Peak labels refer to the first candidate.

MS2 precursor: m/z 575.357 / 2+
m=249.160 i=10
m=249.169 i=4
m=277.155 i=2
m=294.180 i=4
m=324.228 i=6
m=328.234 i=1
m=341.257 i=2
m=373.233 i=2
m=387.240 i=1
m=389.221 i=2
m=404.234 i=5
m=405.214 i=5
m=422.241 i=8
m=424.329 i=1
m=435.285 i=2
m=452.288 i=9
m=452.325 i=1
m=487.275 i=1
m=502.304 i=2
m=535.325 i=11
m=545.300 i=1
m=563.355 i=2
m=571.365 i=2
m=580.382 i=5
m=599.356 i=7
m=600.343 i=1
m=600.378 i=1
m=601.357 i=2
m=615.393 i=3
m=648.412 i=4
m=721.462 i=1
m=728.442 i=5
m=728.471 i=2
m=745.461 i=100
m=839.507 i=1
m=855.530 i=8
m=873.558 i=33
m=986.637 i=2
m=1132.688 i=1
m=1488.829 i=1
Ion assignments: a2 at 249.160, b2 at 277.155, y2 at 294.180, int PII at 324.228, y6(2+) at 373.233, b3-H2O at 387.240, int IQF at 389.221, y3-NH3 at 405.214, y3 at 422.241, int PIIQ at 452.288, int LKPI at 452.325, b4 at 502.304, y4 at 535.325, int PIIQF at 599.356, b5 at 615.393, y5 at 648.412, y6-NH3 at 728.442, b6 at 728.471, y6 at 745.461, b7-NH3 at 839.507, y7 at 873.558, y8 at 986.637
Rank 1: YLKPIIQFK, low / YLKPLIQFK, low
Leucine and isoleucine cannot be told apart here.
Precursor neutral mass: 1148.699 Da

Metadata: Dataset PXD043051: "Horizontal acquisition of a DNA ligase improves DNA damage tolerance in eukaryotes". The sample was sourced from Adineta vaga. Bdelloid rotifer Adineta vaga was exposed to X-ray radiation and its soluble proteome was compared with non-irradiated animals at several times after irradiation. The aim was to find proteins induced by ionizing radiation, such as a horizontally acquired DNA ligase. The sample: material: whole animal soluble protein extract. The peptides result from digestion with trypsin. Spectra from timsTOF Pro.